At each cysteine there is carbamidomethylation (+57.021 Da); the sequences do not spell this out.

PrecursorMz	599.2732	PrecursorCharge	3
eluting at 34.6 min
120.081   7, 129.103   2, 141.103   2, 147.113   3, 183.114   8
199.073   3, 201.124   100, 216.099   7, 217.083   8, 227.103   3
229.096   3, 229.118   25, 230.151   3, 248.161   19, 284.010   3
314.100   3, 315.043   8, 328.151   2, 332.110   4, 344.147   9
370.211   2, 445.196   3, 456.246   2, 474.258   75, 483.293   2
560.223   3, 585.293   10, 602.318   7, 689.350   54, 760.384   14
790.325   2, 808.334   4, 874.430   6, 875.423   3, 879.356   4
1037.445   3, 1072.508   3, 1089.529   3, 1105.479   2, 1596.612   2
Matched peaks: y1 = 147.11, y2 = 248.16, y4 = 474.26, y5 = 602.32, y6 = 689.35, y7 = 760.38, y8 = 874.43, y10 = 1089.53, b2 = 229.12, b3 = 344.15, b4 = 445.20, b5 = 560.22, b7 = 808.33, y1-H2O = 129.10, y2-H2O = 230.15, y4-H2O = 456.25, y5-NH3 = 585.29, y10-NH3 = 1072.51, b7-H2O = 790.33, a2 = 201.12, int DT-H2O = 199.07, int TN = 216.10, int DT = 217.08, int PE = 227.10, int NN = 229.10, int DTD-H2O = 314.10, int PET = 328.15, int DTD = 332.11, immonium F = 120.08
Proposed sequence: DLDTDFTNNASQPETK
Match probability: 0.99
Alternatives: none in contention
Mods: none | Calculated monoisotopic mass: 1794.7908 Da | Cleavages seen: 13 of 15 | Protein's organism: Homo sapiens | Precursor neutral mass: 1794.798 Da | Order not shown by the fragments: D1-L2, P13-E14

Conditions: Species: Homo sapiens. Protease for the digest: trypsin. The fragmentation method was HCD.